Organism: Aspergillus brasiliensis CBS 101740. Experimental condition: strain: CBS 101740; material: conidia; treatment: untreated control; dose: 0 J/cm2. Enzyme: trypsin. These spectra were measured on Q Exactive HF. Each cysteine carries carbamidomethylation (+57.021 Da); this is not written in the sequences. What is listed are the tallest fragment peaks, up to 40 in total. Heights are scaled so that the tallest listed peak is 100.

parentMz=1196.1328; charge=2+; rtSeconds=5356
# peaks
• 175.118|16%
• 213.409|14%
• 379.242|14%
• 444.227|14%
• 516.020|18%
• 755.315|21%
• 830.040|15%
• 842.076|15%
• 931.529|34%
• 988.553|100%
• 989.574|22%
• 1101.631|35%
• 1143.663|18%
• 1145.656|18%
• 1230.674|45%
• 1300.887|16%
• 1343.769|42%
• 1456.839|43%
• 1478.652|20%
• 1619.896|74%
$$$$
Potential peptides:
1. GTGDIDNVYLLEIGPGTVLAAFR	fairly confident
PTMs: none | Calculated monoisotopic mass: 2390.2482 Da | Precursor mass error: +1.2 ppm | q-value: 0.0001 | Protein: Sialidase domain-containing protein (ASPBRDRAFT_50009, A0A1L9UZ85) | Protein positions: 109-131 | Species: Aspergillus brasiliensis | Neutral mass: 2390.251 Da | Residues the ladder does not order: G1-V8, P15-F22
Peak identities:
175.118 y1
755.315 b8-17
931.529 y9
988.553 y10
1101.631 y11
1230.674 y12
1343.769 y13
1456.839 y14
1619.896 y15